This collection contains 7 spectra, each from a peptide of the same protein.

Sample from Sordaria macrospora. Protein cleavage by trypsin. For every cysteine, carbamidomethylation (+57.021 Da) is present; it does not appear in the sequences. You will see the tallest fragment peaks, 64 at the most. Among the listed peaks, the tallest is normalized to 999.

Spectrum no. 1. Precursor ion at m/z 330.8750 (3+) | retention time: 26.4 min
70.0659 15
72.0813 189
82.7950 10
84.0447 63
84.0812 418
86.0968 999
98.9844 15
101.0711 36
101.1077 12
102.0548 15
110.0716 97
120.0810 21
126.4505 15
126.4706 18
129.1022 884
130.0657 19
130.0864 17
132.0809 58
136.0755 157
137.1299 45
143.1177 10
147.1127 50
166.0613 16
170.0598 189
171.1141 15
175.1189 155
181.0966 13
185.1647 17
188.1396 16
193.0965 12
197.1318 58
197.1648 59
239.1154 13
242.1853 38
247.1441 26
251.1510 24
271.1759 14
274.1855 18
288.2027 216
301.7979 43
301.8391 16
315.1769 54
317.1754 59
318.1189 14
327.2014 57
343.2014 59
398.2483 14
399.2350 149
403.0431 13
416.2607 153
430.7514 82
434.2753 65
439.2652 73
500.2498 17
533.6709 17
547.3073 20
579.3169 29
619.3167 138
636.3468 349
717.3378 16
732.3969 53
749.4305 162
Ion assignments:
86.10 → L/I immonium
84.08 → K-NH3 immonium
636.35 → y5
288.20 → y2
749.43 → y6
136.08 → Y immonium
175.12 → y1
416.26 → y3
399.24 → y3-NH3
619.32 → y5-NH3
430.75 → y7-NH3++
439.27 → y7++
84.04 → Q-NH3 immonium
343.20 → b6-H2O++
732.40 → y6-NH3
242.19 → b2
101.07 → Q immonium
579.32 → y4
171.11 → internal LG
398.25 → y3-H2O
271.18 → y2-NH3
101.11 → K immonium
143.12 → internal LG-CO
Rank 1: IKLGYQIR - 99%

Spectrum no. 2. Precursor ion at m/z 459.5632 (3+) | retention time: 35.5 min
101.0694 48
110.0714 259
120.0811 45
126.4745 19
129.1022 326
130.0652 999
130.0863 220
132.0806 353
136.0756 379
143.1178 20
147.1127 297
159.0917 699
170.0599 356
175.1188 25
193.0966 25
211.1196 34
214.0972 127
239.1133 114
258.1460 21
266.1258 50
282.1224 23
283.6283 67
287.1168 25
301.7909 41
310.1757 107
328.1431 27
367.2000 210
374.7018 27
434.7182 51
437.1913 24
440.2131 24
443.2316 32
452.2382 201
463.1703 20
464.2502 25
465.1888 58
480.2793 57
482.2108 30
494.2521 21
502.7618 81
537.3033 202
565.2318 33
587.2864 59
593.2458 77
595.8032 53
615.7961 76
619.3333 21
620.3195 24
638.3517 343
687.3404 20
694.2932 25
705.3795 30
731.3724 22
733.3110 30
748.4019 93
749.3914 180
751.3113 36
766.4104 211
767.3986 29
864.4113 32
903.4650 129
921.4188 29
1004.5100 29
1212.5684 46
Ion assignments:
159.09 → W immonium
136.08 → Y immonium
638.35 → y6
129.10 → y1-H2O
147.11 → y1
110.07 → H immonium
130.09 → y1-NH3
766.41 → y7
367.20 → y3
537.30 → y5
452.24 → y8++
749.39 → y7-NH3
903.47 → y8
239.11 → internal TH
310.18 → y2
748.40 → y7-H2O
502.76 → y9++
615.80 → b10++
587.29 → y10-NH3++
480.28 → y4
595.80 → y10++
266.13 → internal HQ
101.07 → Q immonium
1212.57 → b10-H2O
211.12 → internal TH-CO
443.23 → y8-H2O++
1004.51 → y9
374.70 → y7-H2O++
494.25 → y9-NH3++
Rank 1: WWTHQTGLGYK - 99%

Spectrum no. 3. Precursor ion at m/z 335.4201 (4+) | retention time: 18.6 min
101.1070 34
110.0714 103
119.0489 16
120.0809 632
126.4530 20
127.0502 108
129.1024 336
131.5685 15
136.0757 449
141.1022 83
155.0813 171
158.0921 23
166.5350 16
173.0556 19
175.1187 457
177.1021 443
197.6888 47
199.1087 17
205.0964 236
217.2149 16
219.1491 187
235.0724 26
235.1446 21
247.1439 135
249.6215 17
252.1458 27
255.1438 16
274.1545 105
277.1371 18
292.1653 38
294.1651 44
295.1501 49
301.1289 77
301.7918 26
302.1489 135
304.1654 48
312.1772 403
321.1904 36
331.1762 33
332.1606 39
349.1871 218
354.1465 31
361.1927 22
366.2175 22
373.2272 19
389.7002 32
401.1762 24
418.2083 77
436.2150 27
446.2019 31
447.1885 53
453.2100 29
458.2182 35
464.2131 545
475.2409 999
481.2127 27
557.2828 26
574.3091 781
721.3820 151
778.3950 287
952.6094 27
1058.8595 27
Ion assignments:
475.24 → y3
574.31 → y4
120.08 → F immonium
464.21 → b4
175.12 → y1
136.08 → Y immonium
177.10 → internal GF-CO
312.18 → y2
778.40 → y6
205.10 → internal GF
349.19 → b3
219.15 → internal FV-CO
155.08 → internal PG
721.38 → y5
247.14 → internal FV
302.15 → internal PGF
274.15 → b2-H2O
110.07 → H immonium
301.13 → internal YH
447.19 → b4-NH3
295.15 → y2-NH3
304.17 → internal GFV
294.17 → y2-H2O
332.16 → b3-NH3
292.17 → b2
321.19 → a3
458.22 → y3-NH3
101.11 → a1
331.18 → b3-H2O
389.70 → y6++
446.20 → b4-H2O
557.28 → y4-NH3
158.09 → y1-NH3
361.19 → y5++
173.06 → internal GD
Rank 1: KYGDPGFVYHR - 99%

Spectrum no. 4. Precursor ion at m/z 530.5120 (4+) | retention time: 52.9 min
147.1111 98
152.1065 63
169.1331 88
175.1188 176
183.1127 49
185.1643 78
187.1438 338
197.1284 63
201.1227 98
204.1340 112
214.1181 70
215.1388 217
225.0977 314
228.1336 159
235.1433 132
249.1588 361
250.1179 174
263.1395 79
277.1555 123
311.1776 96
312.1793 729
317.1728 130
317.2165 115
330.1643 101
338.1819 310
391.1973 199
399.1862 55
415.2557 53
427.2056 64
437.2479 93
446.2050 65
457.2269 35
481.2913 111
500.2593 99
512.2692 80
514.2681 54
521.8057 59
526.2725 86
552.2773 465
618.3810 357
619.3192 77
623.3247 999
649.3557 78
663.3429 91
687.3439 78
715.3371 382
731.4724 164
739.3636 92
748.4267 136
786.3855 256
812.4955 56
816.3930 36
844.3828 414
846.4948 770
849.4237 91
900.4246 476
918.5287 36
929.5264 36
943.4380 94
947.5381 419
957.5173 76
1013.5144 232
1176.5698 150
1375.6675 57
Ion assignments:
623.32 → y5
312.18 → y2
900.42 → y7
552.28 → b5
844.38 → b7
715.34 → b6
249.16 → internal YI-CO
225.10 → b2
338.18 → b3
786.39 → y6
1013.51 → y8
391.20 → internal YIN
175.12 → y1
228.13 → internal IN
1176.57 → y9
235.14 → internal VY-CO
277.16 → internal YI
943.44 → b8
437.25 → b4
169.13 → internal PV-CO
526.27 → y4
263.14 → internal VY
687.34 → a6
427.21 → y3
197.13 → internal PV
Rank 1: SHIVDYEVYINYPVDHR - 99%

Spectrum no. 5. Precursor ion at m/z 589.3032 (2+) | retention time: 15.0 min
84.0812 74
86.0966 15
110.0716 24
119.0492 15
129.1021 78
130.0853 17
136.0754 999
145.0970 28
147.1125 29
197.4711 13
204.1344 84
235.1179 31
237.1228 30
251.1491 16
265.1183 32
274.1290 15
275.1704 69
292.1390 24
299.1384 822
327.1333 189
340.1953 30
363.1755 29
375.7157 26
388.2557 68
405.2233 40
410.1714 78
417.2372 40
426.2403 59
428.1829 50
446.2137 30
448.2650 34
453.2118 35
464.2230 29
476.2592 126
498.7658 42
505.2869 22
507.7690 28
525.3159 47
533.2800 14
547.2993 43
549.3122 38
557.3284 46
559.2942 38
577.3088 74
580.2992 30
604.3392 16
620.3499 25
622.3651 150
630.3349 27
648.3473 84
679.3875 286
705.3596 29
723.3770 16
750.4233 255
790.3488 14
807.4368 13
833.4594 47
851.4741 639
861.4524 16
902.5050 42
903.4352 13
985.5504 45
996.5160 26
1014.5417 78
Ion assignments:
136.08 → Y immonium
299.14 → a2
851.47 → y9
679.39 → y7
750.42 → y8
327.13 → b2
622.37 → y6
476.26 → internal PHLAG
204.13 → y2
410.17 → b3-H2O
1014.54 → y10
129.10 → y1-H2O
84.08 → K-NH3 immonium
275.17 → y3
388.26 → y4
426.24 → y9++
428.18 → b3
833.46 → y9-H2O
525.32 → y5
498.77 → y10-H2O++
417.24 → y9-H2O++
405.22 → internal GPHL
265.12 → internal YT
235.12 → internal PH
580.30 → prec-H2O++
340.20 → y7++
237.12 → internal YT-CO
147.11 → y1
363.18 → internal AGPH
507.77 → y10++
375.72 → y8++
996.52 → y10-H2O
292.14 → internal GPH
110.07 → H immonium
130.09 → y1-NH3
251.15 → internal HL
86.10 → L/I immonium
790.35 → b7
903.44 → b8
Rank 1: YYTAGPHLAGK - 99%

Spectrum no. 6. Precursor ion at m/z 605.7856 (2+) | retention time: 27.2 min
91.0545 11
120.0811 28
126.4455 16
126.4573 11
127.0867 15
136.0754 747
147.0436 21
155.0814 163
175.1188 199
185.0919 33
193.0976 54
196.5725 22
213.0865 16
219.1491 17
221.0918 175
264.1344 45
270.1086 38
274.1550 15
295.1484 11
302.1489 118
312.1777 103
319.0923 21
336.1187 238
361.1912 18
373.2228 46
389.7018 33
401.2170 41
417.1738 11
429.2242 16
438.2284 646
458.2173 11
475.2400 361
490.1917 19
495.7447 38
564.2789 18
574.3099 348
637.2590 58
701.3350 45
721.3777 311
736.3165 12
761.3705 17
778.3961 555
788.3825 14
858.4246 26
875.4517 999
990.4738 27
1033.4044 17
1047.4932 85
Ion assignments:
875.45 → y7
136.08 → Y immonium
438.23 → y7++
778.40 → y6
475.24 → y3
574.31 → y4
721.38 → y5
336.12 → b3
175.12 → y1
221.09 → b2
155.08 → internal PG
302.15 → internal PGF
312.18 → y2
1047.49 → y9
637.26 → b6
193.10 → a2
701.34 → internal PGFVYH
401.22 → internal PGFV
270.11 → internal GDP
495.74 → y8++
389.70 → y6++
185.09 → internal DP-CO
120.08 → F immonium
990.47 → y8
858.42 → y7-NH3
490.19 → b5
361.19 → y5++
564.28 → internal PGFVY
761.37 → y6-NH3
213.09 → internal DP
127.09 → internal PG-CO
458.22 → y3-NH3
295.15 → y2-NH3
417.17 → internal DPGF
Rank 1: YGDPGFVYHR - 99%

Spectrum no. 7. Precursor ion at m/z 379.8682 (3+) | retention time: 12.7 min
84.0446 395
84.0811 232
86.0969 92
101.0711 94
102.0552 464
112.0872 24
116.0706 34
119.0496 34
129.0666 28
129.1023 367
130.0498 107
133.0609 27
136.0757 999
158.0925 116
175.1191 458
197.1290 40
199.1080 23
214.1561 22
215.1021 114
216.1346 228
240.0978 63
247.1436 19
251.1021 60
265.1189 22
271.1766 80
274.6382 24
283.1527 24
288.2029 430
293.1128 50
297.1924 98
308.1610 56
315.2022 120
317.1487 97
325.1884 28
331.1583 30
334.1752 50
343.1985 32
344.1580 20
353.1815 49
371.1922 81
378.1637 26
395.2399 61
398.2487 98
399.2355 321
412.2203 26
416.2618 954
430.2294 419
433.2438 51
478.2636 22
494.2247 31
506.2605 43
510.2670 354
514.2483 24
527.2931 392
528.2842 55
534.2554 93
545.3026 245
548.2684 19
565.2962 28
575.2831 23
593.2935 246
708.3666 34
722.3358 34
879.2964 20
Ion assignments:
136.08 → Y immonium
416.26 → y3
102.06 → E immonium
175.12 → y1
288.20 → y2
430.23 → b4
84.04 → E-H2O immonium
527.29 → y4-H2O
399.24 → y3-NH3
593.29 → b5
545.30 → y4
84.08 → K-NH3 immonium
216.13 → b2
315.20 → b3
158.09 → y1-NH3
215.10 → internal VD
398.25 → y3-H2O
297.19 → b3-H2O
101.07 → Q immonium
534.26 → internal YEQL
86.10 → L/I immonium
371.19 → internal EQL
271.18 → y2-NH3
308.16 → y7+++
293.11 → internal YE
353.18 → internal EQL-H2O
506.26 → internal KVDY
722.34 → b6
708.37 → y5
343.20 → internal KVD
565.30 → a5
412.22 → b4-H2O
378.16 → internal VDY
112.09 → R-NH3 immonium
575.28 → b5-H2O
199.11 → b2-NH3
265.12 → internal YE-CO
Rank 1: SKVDYEQLR - 99%

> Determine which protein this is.
Uncharacterized protein (SMACR_02840, A0A8S8ZV32).

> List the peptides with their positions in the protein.
SKVDYEQLR (69-77), YYTAGPHLAGK (95-105), SHIVDYEVYINYPVDHR (124-140), WWTHQTGLGYK (349-359), KYGDPGFVYHR (579-589), YGDPGFVYHR (580-589), IKLGYQIR (723-730).

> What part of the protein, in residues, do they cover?
Sequence coverage is 8% (67 of 806 residues).